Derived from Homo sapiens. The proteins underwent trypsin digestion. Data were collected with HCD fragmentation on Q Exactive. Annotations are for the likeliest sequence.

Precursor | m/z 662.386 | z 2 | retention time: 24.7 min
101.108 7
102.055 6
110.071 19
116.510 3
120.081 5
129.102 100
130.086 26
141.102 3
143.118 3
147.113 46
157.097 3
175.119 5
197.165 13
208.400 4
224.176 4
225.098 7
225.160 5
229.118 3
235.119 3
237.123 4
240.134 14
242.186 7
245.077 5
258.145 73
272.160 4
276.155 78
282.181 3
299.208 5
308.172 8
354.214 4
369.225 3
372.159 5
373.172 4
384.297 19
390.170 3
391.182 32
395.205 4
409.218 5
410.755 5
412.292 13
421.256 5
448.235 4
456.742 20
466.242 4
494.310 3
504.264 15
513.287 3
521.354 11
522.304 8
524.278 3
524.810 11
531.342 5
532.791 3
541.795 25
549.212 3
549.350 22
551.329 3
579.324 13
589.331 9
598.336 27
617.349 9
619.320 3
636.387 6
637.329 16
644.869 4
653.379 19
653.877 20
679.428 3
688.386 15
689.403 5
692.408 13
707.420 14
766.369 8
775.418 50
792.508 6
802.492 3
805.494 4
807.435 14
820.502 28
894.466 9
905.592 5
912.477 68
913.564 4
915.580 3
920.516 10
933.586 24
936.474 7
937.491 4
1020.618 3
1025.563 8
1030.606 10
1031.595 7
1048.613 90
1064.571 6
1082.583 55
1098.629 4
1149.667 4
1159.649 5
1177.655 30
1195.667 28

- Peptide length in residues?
  It has 12 residues.

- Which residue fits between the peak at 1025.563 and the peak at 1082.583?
  They sit 57.020 apart, and that matches glycine (G) (residue mass 57.021).

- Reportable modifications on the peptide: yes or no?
  No, none to report.

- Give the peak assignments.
  147.113: y1 +K; 276.155: y2 +E; 391.182: y3 +D; 504.264: y4 +L; 617.349: y5 +L; 688.386: y6 +A; 775.418: y7 +S; 912.477: y8 +H; 456.742: y8++; 1025.563: y9 +I; 513.287: y9++; 1082.583: y10 +G; 541.795: y10++; 1195.667: y11 +L; 598.336: y11++; 242.186: b2 +KL; 299.208: b3 +G; 412.292: b4 +I; 549.350: b5 +H; 636.387: b6 +S; 707.420: b7 +A; 354.214: b7++; 820.502: b8 +L; 410.755: b8++; 933.586: b9 +L; 1048.613: b10 +D; 524.810: b10++; 1177.655: b11 +E; 589.331: b11++; 129.102: y1-H2O; 130.086: y1-NH3; 258.145: y2-H2O; 373.172: y3-H2O; 894.466: y8-H2O; 1064.571: y10-H2O; 532.791: y10-H2O++; 224.176: b2-H2O; 225.160: b2-NH3; 282.181: b3-NH3; 531.342: b5-H2O; 689.403: b7-H2O; 802.492: b8-H2O; 915.580: b9-H2O; 1030.606: b10-H2O; 1031.595: b10-NH3; 1159.649: b11-H2O; 101.108: a1; 384.297: a4; 521.354: a5; 679.428: a7; 792.508: a8; 905.592: a9; 1020.618: a10; 1149.667: a11; 653.379: p-H2O++; 653.877: p-NH3++; 225.098: int(HS); 229.118: int(LD); 245.077: int(DE); 272.160: int(SAL); 308.172: int(GIH); 395.205: int(GIHS); 409.218: int(IHSA); 421.256: int(LGIH); 102.055: immonium E; 110.071: immonium H

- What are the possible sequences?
  #1 KLGIHSALLDEK (secure, 99%)

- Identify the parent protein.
  Glutaredoxin-related protein 5, mitochondrial (GLRX5, Q86SX6), residues 140 to 151.